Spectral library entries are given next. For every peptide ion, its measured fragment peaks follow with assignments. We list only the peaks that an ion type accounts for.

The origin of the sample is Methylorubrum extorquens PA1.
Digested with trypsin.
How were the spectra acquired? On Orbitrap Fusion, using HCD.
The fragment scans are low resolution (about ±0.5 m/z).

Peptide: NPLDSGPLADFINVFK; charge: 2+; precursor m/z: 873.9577
mz=120.17 int=0.19 imm F
mz=147.14 int=0.22 y1
mz=195.19 int=0.26 b2-NH3
mz=212.19 int=0.70 b2
mz=294.14 int=0.83 y2
mz=307.17 int=0.51 b3-H2O
mz=308.17 int=0.93 b3-NH3
mz=393.26 int=0.24 y3
mz=423.19 int=0.39 b4-NH3
mz=440.16 int=0.66 b4
mz=507.34 int=0.49 y4
mz=510.16 int=0.22 b5-NH3
mz=527.22 int=0.17 b5
mz=567.19 int=0.28 b6-NH3
mz=584.23 int=0.22 b6
mz=620.35 int=0.21 y5
mz=767.65 int=0.31 y6
mz=817.13 int=0.57 y15(2+)
mz=864.83 int=0.19 p-H2O(2+)
mz=882.61 int=0.63 y7
mz=883.63 int=0.20 y7 M+1
mz=953.59 int=0.68 y8
mz=1163.68 int=1.00 y10
mz=1164.76 int=0.42 y10 M+1
mz=1220.71 int=0.72 y11
mz=1221.84 int=0.21 y11 M+1
mz=1307.82 int=0.78 y12
mz=1308.81 int=0.25 y12 M+1
mz=1422.81 int=0.99 y13
mz=1423.77 int=0.29 y13 M+1
Probability: 99%

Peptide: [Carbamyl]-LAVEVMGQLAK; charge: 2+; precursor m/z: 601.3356
mz=129.11 int=0.42 a1
mz=147.19 int=0.12 y1
mz=157.09 int=0.38 b1
mz=201.12 int=0.17 y2-NH3
mz=218.27 int=0.13 y2
mz=228.10 int=1.00 b2
mz=299.24 int=0.15 a3
mz=327.08 int=0.55 b3
mz=331.14 int=0.11 y3
mz=456.26 int=0.36 b4
mz=459.53 int=0.11 y4
mz=516.33 int=0.28 y5
mz=517.48 int=0.06 y5 M+1
mz=555.34 int=0.17 b5
mz=647.43 int=0.34 y6
mz=648.46 int=0.15 y6 M+1
mz=746.56 int=0.44 y7
mz=747.43 int=0.09 y7 M+1
mz=875.51 int=0.55 y8
mz=876.32 int=0.16 y8 M+1
mz=974.59 int=0.17 y9
mz=1045.63 int=0.19 y10
mz=1046.58 int=0.06 y10 M+1
Probability: 90%